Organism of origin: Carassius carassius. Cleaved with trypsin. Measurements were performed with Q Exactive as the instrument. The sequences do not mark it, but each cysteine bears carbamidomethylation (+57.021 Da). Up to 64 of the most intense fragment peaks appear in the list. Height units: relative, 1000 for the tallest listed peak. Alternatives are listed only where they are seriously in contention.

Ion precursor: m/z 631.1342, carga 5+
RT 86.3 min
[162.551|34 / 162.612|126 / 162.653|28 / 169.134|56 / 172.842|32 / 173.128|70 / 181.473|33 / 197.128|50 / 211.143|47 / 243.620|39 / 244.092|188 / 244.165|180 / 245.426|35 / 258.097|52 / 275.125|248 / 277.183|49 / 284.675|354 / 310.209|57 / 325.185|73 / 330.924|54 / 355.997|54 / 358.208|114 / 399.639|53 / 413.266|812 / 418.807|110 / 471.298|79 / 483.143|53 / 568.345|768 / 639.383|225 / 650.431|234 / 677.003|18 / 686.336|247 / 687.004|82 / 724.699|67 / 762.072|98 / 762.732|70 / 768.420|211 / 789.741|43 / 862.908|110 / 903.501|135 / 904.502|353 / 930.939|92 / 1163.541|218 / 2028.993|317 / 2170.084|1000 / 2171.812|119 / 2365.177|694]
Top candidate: HHTFYNELRVAPEEHPVLLTEAPLNPK - 90%
Elemental formula: C144H219N39O41
Theoretical neutral mass: 3150.6251 Da
Precursor error: +3.0 ppm
Neutral mass: 3150.635 Da
Termini: one end was not made by the enzyme
Fragment ions: int PV-CO (169.134); int PV (197.128); int PL (211.143); int NE (244.092); y2 (244.165); b2 (275.125); y5 2+ (284.675); int PLN (325.185); y3 (358.208); y4 (471.298); y5 (568.345); y6 (639.383); b17 3+ (686.336); y7 (768.420); b15 2+ (930.939); b18 (2170.084)